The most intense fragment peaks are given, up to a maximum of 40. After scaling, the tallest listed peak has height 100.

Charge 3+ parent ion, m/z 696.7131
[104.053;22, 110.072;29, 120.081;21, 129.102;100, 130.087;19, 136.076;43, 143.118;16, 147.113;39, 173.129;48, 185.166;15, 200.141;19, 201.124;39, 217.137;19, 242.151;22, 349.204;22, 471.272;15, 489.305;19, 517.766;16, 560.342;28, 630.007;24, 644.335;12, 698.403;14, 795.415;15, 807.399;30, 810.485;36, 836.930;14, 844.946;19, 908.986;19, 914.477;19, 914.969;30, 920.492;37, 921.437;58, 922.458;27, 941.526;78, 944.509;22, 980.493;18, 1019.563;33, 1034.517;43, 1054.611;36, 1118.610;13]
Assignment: SLAKEDYNLIMLHATQIK (prob. 99%)
Mods: none
Molecular formula: C93H154N24O28S
Monoisotopic mass: 2087.1085 Da
Share of listed intensity explained: 76%
Bonds covered: 13 of 17
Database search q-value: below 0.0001
From protein: Phytoene dehydrogenase-like protein (MMP1648, Q6LWQ9)
Species: Methanococcus maripaludis
Neutral mass: 2087.117 Da
Interpreted peaks:
[104.053;22 <imm. M>, 110.072;29 <imm. H>, 120.081;21 <unassigned>, 129.102;100 <y1-H2O>, 130.087;19 <y1-NH3>, 136.076;43 <imm. Y>, 143.118;16 <unassigned>, 147.113;39 <y1>, 173.129;48 <a2>, 185.166;15 <unassigned>, 200.141;19 <int AK>, 201.124;39 <b2>, 217.137;19 <unassigned>, 242.151;22 <int QI>, 349.204;22 <y6++>, 471.272;15 <y8++>, 489.305;19 <y4>, 517.766;16 <b9++>, 560.342;28 <y5>, 630.007;24 <y16+++>, 644.335;12 <unassigned>, 698.403;14 <unassigned>, 795.415;15 <unassigned>, 807.399;30 <b7>, 810.485;36 <y7>, 836.930;14 <unassigned>, 844.946;19 <y14++>, 908.986;19 <y15++>, 914.477;19 <unassigned>, 914.969;30 <b16++>, 920.492;37 <unassigned>, 921.437;58 <b8>, 922.458;27 <unassigned>, 941.526;78 <y8>, 944.509;22 <y16++>, 980.493;18 <unassigned>, 1019.563;33 <unassigned>, 1034.517;43 <b9>, 1054.611;36 <y9>, 1118.610;13 <unassigned>]

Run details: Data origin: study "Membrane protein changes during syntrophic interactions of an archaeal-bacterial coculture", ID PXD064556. The study's record names Nitratidesulfovibrio vulgaris str. Hildenborough and Methanococcus maripaludis S2. Conditions of this sample: treatment: monoculture; material: whole cells; medium: CCMA medium, anaerobic, 37 °C; time: stationary phase. Digestion of the proteins employed trypsin. Acquired on Orbitrap Exploris 480 with HCD.